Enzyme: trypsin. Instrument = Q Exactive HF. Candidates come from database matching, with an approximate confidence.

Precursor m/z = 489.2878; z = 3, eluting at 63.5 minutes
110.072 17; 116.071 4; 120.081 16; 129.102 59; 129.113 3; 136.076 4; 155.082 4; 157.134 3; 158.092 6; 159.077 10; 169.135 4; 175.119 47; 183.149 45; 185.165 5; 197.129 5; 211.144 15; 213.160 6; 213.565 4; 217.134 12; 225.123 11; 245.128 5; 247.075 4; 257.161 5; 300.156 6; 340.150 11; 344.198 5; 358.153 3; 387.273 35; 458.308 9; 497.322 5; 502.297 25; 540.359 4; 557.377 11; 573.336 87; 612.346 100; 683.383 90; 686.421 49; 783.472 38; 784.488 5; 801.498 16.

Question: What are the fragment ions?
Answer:
  175.119 y1
  387.273 y3
  502.297 y4
  573.336 y5
  686.421 y6
  783.472 y7
  497.322 b5
  612.346 b6
  683.383 b7
  158.092 y1-NH3
  257.161 y2-NH3
  183.149 internal PL-CO
  185.165 internal VL-CO
  211.144 internal PL
  213.160 internal VL
  300.156 internal LAD
  129.113 R immonium

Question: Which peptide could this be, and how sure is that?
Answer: GRVLADAPLADLVR
Posterior probability: 0.99
Also possible: none

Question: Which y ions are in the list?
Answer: y1, y3, y4, y5, y6 and y7.